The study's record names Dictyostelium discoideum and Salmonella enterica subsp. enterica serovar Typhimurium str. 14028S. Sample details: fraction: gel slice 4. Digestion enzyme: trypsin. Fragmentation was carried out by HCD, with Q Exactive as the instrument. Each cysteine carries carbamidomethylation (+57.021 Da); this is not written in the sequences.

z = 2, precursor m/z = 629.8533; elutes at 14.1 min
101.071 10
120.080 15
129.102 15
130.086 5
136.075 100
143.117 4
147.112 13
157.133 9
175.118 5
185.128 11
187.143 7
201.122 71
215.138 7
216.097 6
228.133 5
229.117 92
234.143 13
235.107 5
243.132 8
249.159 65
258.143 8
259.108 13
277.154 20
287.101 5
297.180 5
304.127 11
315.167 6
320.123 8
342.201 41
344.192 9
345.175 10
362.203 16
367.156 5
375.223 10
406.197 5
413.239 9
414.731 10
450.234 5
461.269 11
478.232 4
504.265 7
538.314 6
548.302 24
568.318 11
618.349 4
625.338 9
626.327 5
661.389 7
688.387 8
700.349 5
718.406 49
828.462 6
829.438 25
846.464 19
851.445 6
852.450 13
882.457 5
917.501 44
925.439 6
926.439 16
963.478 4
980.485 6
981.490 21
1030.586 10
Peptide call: DLLAQGLSVQSK (very strong, 99%)
PTMs: none; Calculated monoisotopic mass: 1257.6929 Da; Precursor mass error: -0.7 ppm; Explained intensity: 55%; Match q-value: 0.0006; Protein match: Eukaryotic translation initiation factor 3 subunit C (eif3C, Q54X97); Position in protein: 613-624; Species: Dictyostelium discoideum; Order not fixed by the main ion series: D1-L2
Peak labels:
ion	m/z
y1	147.112
y2	234.143
y3	362.203
y4	461.269
y5	548.302
y6	661.389
y7	718.406
y8	846.464
y9	917.501
y10	1030.586
b2	229.117
b3	342.201
b4	413.239
y1-H2O	129.102
y1-NH3	130.086
y3-H2O	344.192
y3-NH3	345.175
y8-NH3	829.438
y8-H2O++	414.731
a2	201.122
LA-CO internal	157.133
LA internal	185.128
QS internal	216.097
VQ internal	228.133
GLS internal	258.143
SVQ internal	315.167
immonium Q	101.071